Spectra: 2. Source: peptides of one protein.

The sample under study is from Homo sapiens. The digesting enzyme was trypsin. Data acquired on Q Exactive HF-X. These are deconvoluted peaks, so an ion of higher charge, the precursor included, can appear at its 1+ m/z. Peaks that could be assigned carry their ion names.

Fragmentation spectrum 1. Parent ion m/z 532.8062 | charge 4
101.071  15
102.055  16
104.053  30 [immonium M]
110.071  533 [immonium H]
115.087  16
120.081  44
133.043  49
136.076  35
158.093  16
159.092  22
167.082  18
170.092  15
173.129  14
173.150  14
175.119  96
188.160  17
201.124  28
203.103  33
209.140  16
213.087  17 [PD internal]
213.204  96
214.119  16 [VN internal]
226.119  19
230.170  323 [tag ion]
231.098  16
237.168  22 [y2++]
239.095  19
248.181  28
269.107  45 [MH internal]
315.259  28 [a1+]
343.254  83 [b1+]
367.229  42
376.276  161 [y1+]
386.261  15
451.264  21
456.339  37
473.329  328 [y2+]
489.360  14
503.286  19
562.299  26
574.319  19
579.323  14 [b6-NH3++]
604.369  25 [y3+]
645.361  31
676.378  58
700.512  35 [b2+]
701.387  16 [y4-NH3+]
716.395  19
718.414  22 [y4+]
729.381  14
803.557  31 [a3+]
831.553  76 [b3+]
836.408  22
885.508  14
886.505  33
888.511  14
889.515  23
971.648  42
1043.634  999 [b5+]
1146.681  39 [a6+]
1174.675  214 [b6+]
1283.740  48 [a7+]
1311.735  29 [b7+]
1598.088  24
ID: [TMT6plex]-LK[TMT6plex]MPDMHVNMPK[TMT6plex], secure

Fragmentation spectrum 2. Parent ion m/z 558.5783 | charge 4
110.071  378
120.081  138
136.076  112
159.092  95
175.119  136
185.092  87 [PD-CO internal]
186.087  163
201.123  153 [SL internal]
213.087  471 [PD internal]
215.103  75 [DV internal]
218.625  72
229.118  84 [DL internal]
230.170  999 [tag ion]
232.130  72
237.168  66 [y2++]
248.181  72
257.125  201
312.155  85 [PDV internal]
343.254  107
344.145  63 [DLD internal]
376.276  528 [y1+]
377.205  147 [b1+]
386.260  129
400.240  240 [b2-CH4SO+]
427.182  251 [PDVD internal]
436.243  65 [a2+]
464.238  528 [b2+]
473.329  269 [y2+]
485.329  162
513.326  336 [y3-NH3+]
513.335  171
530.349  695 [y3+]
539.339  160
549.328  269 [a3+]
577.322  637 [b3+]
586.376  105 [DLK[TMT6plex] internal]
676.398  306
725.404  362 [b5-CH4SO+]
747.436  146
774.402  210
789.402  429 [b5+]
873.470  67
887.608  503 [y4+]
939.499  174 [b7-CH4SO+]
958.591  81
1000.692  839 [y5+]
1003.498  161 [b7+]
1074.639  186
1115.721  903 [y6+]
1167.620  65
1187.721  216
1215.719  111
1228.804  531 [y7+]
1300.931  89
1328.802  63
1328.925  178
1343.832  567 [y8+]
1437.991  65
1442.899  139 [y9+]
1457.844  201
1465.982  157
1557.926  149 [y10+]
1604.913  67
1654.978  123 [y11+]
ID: [TMT6plex]-M[Oxidation]SLPDVDLDLK[TMT6plex]GPK[TMT6plex], secure

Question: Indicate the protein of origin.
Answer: Neuroblast differentiation-associated protein AHNAK (AHNAK, Q09666).